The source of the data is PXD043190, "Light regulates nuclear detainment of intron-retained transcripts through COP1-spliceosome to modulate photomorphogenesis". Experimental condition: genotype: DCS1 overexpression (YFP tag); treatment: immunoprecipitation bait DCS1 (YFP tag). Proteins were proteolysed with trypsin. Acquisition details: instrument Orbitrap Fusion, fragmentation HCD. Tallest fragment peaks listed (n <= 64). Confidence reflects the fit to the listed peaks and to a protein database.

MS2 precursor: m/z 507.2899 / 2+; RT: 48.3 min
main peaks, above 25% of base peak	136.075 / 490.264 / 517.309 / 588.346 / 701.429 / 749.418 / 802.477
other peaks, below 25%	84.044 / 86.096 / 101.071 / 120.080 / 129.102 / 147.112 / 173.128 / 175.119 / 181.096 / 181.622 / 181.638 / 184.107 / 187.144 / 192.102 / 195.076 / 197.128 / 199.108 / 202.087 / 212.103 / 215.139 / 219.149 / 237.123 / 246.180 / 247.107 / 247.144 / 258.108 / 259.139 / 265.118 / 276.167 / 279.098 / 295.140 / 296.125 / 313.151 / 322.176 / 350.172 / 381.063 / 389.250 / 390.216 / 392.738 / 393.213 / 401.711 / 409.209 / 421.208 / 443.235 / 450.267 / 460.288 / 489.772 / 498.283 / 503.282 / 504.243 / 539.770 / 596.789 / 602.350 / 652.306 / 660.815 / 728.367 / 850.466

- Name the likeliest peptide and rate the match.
  NPTLAGALTR
Match probability: 99%

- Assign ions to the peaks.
  y1 at 175.119 | y2 at 276.167 | y3 at 389.250 | y4 at 460.288 | y5 at 517.309 | y6 at 588.346 | y7 at 701.429 | y8 at 802.477 | y9²⁺ at 450.267 | b2 at 212.103 | b3 at 313.151 | y2-NH3 at 259.139 | y8-H2O²⁺ at 392.738 | b2-NH3 at 195.076 | b3-H2O at 295.140 | b3-NH3 at 296.125 | b4-NH3 at 409.209 | a2 at 184.107 | parent-H2O²⁺ at 498.283 | PT-H2O internal at 181.096 | TL-CO internal at 187.144 | TL-H2O internal at 197.128 | PT internal at 199.108 | TL internal at 215.139 | L/I immonium at 86.096
Another precursor seems to contribute: YTFVEQVK (2+), giving y1 at 147.112 | y2 at 246.180 | b2 at 265.118 | y4 at 503.282 | y5 at 602.350 | y6 at 749.418 | y7 at 850.466